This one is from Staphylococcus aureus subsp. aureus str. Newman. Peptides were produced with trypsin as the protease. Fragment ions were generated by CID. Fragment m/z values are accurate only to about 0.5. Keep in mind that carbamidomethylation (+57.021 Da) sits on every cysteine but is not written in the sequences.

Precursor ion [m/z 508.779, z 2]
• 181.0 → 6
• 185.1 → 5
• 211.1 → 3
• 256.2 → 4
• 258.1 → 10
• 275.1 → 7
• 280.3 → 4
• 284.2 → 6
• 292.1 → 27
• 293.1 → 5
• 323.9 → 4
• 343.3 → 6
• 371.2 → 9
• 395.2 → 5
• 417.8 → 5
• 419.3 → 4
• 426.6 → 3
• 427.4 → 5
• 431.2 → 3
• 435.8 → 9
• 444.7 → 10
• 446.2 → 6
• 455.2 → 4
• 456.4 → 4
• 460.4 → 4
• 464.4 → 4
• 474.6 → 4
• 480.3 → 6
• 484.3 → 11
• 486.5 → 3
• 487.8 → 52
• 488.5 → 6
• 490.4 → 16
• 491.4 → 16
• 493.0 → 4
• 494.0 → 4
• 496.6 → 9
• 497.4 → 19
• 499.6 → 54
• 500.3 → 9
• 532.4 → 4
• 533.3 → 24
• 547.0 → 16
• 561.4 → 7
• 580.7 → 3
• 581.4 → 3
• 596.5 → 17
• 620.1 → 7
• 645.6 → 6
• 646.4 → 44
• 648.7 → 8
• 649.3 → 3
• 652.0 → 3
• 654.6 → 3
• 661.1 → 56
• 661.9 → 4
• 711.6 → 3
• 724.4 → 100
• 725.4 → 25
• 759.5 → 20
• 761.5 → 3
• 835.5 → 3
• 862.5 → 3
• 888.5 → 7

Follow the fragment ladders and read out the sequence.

The 2+ precursor at m/z 508.779 corresponds to a neutral mass of 1015.543 Da.

y-ion series, C-terminus onward, starting at 19.018 (water plus a proton):
y ion 256.2: +237.2 = a stretch that the mass alone does not identify
y ion 419.3: +163.1 = Y
y ion 533.3: +114.0 = N
y ion 646.4: +113.1 = L/I
y ion 759.5: +113.1 = L/I
y ion 888.5: +129.0 = E
Going from the last y ion to the whole peptide (MH+): 128.1 = perhaps K/Q, or A + G (order unknown)

We read the b series from the N-terminus, starting from a proton (1.007):
b ion 258.1: +257.1 = perhaps A + W, or C(+57.02) + P, or E + K/Q, or R + T (order unknown)
b ion 371.2: +113.1 = L/I
b ion 484.3: +113.1 = L/I
b ion 761.5: +277.2 = perhaps N + Y (order unknown)
b ion 862.5: +101.0 = T
Remaining mass between the last b ion and MH+ - H2O: 136.0 = a stretch that the mass alone does not identify

Together the steps give <gap 128.1>ELLNYT<gap 136.0>, with each open stretch written as its mass. L stands for leucine or isoleucine, which have the same mass.

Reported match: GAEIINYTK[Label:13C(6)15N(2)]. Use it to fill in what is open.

128.1 Da is GA, whose residues add up to 128.059.
136.0 Da is K[Label:13C(6)15N(2)], whose residues add up to 136.109.
Peptide mass: 1015.543 Da (calculated).

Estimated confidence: firm, 99%
Ion assignments: 256.2 y2, 258.1 b3, 343.3 a4, 371.2 b4, 419.3 y3, 435.8 y7-H2O++, 444.7 y7++, 480.3 y8++, 484.3 b5, 499.6 prec-H2O++, 533.3 y4, 646.4 y5, 759.5 y6, 761.5 b7, 862.5 b8, 888.5 y7